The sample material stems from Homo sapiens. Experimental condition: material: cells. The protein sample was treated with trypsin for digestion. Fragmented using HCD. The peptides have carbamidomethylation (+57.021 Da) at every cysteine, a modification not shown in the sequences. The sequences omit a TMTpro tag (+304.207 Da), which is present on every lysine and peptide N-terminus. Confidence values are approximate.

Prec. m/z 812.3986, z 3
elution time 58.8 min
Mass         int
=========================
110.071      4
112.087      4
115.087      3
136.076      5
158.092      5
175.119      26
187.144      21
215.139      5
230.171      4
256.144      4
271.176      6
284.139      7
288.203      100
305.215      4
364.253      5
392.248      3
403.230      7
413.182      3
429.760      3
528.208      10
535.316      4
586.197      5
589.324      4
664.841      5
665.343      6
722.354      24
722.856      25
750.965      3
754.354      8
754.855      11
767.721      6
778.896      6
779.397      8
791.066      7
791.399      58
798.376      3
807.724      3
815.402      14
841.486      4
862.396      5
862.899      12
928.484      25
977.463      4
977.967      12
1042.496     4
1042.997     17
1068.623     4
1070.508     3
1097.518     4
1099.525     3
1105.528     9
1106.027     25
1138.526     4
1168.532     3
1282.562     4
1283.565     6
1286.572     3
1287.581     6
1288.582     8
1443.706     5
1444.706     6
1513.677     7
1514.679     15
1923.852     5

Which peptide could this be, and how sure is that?
SM(+15.99)NLRPEEDDIPWEDLR - very strong

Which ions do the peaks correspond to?
288.20 y2; 175.12 y1; 928.48 y7; 815.40 y6; 754.86 b10^2 iso1; 528.21 int. PWED; 754.35 b10^2; 1288.58 y10 iso1; 1513.68 y12; 403.23 y3; 791.07 precursor-CH4SO^3; 271.18 y2-NH3; 1444.71 b10-CH4SO iso1; 1287.58 y10; 586.20 int. PEEDD; 364.25 a1; 158.09 y1-NH3; 1443.71 b10-CH4SO; 305.22 tag ion; 589.32 b3-CH4SO; 112.09 immonium R-NH3; 413.18 int. PWE; 798.38 y6-NH3; 392.25 b1

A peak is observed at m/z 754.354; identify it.
m/z 754.354 is due to b10^2, that is, the first 10 residues (SMNLRPEEDD), charge 2+.